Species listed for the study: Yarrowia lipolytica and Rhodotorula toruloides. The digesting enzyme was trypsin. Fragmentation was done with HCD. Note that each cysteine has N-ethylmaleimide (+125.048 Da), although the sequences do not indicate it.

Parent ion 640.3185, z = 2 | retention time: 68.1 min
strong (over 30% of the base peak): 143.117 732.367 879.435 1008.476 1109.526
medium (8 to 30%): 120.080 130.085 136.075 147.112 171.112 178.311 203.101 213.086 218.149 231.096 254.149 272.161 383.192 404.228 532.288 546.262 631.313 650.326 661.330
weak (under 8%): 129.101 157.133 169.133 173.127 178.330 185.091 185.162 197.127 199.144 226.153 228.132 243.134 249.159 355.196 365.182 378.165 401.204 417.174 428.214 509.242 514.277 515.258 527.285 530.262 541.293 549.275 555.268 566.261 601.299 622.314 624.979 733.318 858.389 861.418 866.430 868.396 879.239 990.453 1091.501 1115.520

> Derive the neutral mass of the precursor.
Taking the proton mass 1.00728 off the m/z and then multiplying by 2 gives 1278.622 Da.

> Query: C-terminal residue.
Lysine (K)

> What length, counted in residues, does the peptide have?
11 residues.

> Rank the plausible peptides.
GLTEFAEQWAK 0.99

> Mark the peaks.
Imm-F = 120.08 | y1-H2O = 129.10 | y1-NH3 = 130.09 | a2 = 143.12 | y1 = 147.11 | b2 = 171.11 | internal-TE-CO = 203.10 | internal-TE-H2O = 213.09 | y2 = 218.15 | internal-TE = 231.10 | b3-H2O = 254.15 | b3 = 272.16 | internal-TEF = 378.17 | b4-H2O = 383.19 | b4 = 401.20 | y3 = 404.23 | y4-H2O = 514.28 | y4-NH3 = 515.26 | b5-H2O = 530.26 | y4 = 532.29 | y9-H2O^2+ = 546.26 | y9^2+ = 555.27 | b6-H2O = 601.30 | precursor-H2O^2+ = 631.31 | y5 = 661.33 | y6 = 732.37 | b8-H2O = 858.39 | y7-H2O = 861.42 | y7 = 879.44 | y8 = 1008.48 | y9 = 1109.53 | b10-H2O = 1115.52

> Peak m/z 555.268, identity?
The identity of the m/z 555.268 peak is y9^2+: the last 9 residues (TEFAEQWAK), charge 2+.

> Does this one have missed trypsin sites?
Missed sites: 0.

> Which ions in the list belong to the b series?
b2, b3 and b4.

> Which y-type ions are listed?
y1, y2, y3, y4, y5, y6, y7, y8 and y9.